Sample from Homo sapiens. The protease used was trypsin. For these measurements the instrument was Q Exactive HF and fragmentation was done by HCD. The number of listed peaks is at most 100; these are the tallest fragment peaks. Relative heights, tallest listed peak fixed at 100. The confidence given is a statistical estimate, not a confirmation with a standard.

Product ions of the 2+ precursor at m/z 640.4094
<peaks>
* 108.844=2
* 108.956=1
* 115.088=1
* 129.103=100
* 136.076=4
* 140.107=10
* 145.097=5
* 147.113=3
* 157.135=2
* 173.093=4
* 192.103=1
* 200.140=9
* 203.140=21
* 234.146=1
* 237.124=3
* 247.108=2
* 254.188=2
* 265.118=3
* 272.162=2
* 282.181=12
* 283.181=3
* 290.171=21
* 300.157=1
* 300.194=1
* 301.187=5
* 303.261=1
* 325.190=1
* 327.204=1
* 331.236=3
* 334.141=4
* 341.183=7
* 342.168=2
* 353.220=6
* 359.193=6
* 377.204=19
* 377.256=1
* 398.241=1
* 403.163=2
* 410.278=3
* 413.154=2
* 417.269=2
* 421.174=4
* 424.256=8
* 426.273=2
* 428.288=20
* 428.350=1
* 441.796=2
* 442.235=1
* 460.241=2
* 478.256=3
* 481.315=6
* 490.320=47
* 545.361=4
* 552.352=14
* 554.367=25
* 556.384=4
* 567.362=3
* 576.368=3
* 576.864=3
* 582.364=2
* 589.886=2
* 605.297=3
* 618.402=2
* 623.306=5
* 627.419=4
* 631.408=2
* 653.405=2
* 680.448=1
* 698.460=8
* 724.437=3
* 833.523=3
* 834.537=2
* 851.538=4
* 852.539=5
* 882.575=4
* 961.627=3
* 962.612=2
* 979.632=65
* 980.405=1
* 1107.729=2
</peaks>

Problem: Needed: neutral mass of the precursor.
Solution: Neutral mass: 1278.804 Da; formula: (m/z − 1.00728) × 2.

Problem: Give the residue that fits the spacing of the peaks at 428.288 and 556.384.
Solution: The residue mass of lysine (K) is 128.095, which matches the gap of 128.096.

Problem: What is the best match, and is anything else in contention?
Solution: TAKPK[Propionyl]AAKPK[Propionyl]K (90%)

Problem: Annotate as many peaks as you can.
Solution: 147.113 = y1+; 331.236 = y2+; 428.288 = y3+; 556.384 = y4+; 627.419 = y5+; 698.460 = y6+; 882.575 = y7+; 441.796 = y7++; 979.632 = y8+; 490.320 = y8++; 1107.729 = y9+; 554.367 = y9++; 589.886 = y10++; 173.093 = b2+; 301.187 = b3+; 398.241 = b4+; 582.364 = b5+; 653.405 = b6+; 327.204 = b6++; 724.437 = b7+; 852.539 = b8+; 567.362 = b10++; 129.103 = y1-H2O+; 410.278 = y3-H2O+; 962.612 = y8-NH3+; 283.181 = b3-H2O+; 145.097 = a2+; 631.408 = precursor-H2O++; 200.140 = int AK; 254.188 = int PK[Propionyl]-CO; 282.181 = int PK[Propionyl]; 353.220 = int PK[Propionyl]A; 424.256 = int PK[Propionyl]AA; 481.315 = int AKPK[Propionyl]; 552.352 = int PK[Propionyl]AAK